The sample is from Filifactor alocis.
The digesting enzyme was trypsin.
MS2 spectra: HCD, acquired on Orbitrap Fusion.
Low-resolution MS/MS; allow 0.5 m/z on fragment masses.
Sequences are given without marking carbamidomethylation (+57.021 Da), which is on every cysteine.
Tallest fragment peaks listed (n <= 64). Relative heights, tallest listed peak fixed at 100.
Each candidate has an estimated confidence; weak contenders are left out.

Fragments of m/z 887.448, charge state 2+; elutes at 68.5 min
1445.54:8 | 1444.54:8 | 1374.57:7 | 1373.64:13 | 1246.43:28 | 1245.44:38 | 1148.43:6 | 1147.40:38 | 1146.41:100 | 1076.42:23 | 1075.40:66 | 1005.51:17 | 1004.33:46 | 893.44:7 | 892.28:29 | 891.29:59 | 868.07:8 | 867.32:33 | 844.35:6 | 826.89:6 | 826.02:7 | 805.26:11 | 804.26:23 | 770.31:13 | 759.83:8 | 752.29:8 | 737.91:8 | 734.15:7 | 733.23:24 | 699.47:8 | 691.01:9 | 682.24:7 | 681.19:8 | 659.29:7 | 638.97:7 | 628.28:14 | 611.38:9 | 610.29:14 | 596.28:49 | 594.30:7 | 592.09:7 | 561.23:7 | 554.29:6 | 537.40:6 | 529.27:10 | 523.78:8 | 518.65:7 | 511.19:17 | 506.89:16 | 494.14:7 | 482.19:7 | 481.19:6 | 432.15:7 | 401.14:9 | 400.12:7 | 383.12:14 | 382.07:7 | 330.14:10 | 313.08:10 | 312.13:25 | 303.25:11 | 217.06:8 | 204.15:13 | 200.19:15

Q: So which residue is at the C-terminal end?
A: Lysine [K].

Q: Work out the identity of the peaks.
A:
m/z 204.15: y2
m/z 303.25: y3
m/z 432.15: y4
m/z 561.23: y5
m/z 733.23: y7
m/z 804.26: y8
m/z 891.29: y9
m/z 1004.33: y10
m/z 1075.40: y11
m/z 1146.41: y12
m/z 1245.44: y13
m/z 1373.64: y14
m/z 1444.54: y15
m/z 217.06: b2
m/z 330.14: b3
m/z 401.14: b4
m/z 628.28: b6
m/z 770.31: b8
m/z 659.29: y6-NH3
m/z 312.13: b3-H2O
m/z 383.12: b4-H2O
m/z 511.19: b5-H2O
m/z 610.29: b6-H2O
m/z 681.19: b7-H2O
m/z 752.29: b8-H2O
m/z 529.27: b5 or y11-H2O^2
m/z 734.15: y7 iso1
m/z 805.26: y8 iso1
m/z 892.28: y9 iso1
m/z 1005.51: y10 iso1
m/z 1076.42: y11 iso1
m/z 1147.40: y12 iso1
m/z 1246.43: y13 iso1
m/z 1374.57: y14 iso1
m/z 1445.54: y15 iso1

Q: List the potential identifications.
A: ESIAQVAAISAGDEEVGK - 0.99